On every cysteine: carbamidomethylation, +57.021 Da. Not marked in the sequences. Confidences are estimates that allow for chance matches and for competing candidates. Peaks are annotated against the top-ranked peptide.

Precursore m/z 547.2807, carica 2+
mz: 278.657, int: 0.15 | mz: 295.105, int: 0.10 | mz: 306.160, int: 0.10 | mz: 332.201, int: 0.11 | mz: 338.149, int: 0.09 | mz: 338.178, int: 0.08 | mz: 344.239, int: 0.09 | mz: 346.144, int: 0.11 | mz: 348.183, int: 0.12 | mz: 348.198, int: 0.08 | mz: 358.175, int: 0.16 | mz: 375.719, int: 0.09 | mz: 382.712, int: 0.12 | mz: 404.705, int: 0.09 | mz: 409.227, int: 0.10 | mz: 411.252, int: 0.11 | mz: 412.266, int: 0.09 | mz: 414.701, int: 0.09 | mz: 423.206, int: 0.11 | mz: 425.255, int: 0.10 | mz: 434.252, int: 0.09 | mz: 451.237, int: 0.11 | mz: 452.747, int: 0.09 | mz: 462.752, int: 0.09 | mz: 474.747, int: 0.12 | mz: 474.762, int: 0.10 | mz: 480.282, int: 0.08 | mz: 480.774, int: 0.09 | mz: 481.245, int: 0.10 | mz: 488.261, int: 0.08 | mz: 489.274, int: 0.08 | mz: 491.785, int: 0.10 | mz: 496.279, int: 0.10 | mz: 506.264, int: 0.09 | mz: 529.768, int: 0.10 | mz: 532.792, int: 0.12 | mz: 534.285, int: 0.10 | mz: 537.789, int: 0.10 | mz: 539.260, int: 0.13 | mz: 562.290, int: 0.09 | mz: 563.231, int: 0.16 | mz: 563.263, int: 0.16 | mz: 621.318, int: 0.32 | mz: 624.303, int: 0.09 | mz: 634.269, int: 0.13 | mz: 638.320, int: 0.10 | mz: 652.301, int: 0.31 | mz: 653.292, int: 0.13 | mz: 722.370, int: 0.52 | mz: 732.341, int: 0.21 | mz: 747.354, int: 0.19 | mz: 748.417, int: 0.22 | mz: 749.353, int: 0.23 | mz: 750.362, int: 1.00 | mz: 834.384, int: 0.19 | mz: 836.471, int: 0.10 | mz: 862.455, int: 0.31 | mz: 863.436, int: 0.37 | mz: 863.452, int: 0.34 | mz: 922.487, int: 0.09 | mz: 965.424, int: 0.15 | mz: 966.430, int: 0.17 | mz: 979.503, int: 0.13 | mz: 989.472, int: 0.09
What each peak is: 348.183 = y3 +SNK; 534.285 = y5 +SV; 621.318 = y6 +S; 722.370 = y7 +T; 922.487 = y9 +SL; 979.503 = y10 +G; 409.227 = y8-H2O++; 452.747 = y9-H2O++; 481.245 = y10-H2O++
Matches:
- NGSLTSSVSNK | confident, 99%
PTMs: none
Formula: C43H76N14O19
Explained intensity: 16%
Measured neutral mass: 1092.547 Da
Residues the ladder does not order: S3-L4, S7-V8, S9-K11

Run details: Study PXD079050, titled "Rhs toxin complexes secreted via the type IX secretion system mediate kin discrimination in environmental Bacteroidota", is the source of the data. The sample was obtained from Chryseobacterium nematophagum. Sample conditions: material: culture supernatant (secreted proteins); genotype: wild type; time: overnight culture; extract: TCA precipitation. Proteins were proteolysed with trypsin. The peptides were measured on timsTOF HT.